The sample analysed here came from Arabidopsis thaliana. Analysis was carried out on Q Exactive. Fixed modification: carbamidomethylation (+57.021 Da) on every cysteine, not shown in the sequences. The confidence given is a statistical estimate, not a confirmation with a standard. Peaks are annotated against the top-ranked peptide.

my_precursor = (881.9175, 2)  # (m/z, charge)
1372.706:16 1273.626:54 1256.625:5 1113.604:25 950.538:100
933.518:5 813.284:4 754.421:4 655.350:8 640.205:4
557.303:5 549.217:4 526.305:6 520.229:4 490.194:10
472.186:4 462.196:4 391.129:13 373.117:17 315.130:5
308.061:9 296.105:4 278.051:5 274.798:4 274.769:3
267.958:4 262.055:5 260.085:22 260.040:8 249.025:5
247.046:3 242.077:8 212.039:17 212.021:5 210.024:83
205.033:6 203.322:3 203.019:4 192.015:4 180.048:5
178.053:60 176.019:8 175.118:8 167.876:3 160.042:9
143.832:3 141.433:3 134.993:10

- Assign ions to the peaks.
  175.118: y1
526.305: y4
655.350: y5
754.421: y6
950.538: y8
1113.604: y9
557.303: y9++
1273.626: y10
1372.706: y11
260.085: b3
391.129: b4
490.194: b5
813.284: b7
933.518: y8-NH3
1256.625: y10-NH3
242.077: b3-H2O
373.117: b4-H2O
472.186: b5-H2O
462.196: a5

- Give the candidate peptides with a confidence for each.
  DGSMVCYPVVETIHR
Assignment confidence: almost certain, 99%